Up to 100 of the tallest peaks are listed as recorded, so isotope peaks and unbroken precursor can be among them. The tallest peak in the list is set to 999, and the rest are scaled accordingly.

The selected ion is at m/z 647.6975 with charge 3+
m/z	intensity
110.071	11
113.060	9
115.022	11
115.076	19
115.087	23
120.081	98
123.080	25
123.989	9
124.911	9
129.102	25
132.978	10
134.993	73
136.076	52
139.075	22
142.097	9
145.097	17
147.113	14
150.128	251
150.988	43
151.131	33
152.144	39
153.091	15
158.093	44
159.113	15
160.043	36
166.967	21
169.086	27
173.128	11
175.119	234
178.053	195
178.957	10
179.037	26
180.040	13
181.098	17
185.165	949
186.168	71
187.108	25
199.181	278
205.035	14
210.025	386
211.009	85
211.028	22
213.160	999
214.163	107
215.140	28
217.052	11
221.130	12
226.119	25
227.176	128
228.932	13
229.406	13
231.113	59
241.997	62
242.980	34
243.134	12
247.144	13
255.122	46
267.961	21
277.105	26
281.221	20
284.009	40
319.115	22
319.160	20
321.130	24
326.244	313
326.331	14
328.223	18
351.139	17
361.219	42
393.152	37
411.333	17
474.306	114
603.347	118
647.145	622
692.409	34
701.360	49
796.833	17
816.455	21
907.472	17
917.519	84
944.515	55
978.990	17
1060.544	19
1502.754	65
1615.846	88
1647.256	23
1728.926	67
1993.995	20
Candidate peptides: {"VLLITADRDQNVELSVR": "99%"}
PTMs: none
Calculated mass: 1940.0691 Da
Precursor error: +0.8 ppm
Backbone bonds with an ion: 10 of 16
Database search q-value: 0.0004
Explained peaks: 175.119 y1 | 361.219 y3 | 474.306 y4 | 603.347 y5 | 816.455 y7 | 944.515 y8 | 701.360 y12^2+ | 1502.754 y13 | 1615.846 y14 | 1728.926 y15 | 213.160 b2 | 326.244 b3 | 158.093 y1-NH3 | 185.165 a2 | 159.113 internal SV-CO | 187.108 internal SV | 199.181 internal LL-CO | 215.140 internal IT | 227.176 internal LL | 243.134 internal EL | 328.223 internal LIT | 186.168 a2 13C | 214.163 b2 13C

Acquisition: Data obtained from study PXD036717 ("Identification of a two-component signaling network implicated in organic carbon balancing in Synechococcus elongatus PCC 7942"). The analysed material came from Synechococcus elongatus PCC 7942 = FACHB-805. Sample details: strain: PCC 7942; material: cells; genotype: sucrose export strain (CscB-SPS); extract: streptavidin-enriched biotinylated proteins; comparison: CikB-APEX2 bait versus parent strain without fusion. Peptides were produced with trypsin as the protease. Instrument used: Q Exactive. Multiply charged fragments may be listed at their singly charged m/z, since the data were charge-deconvoluted.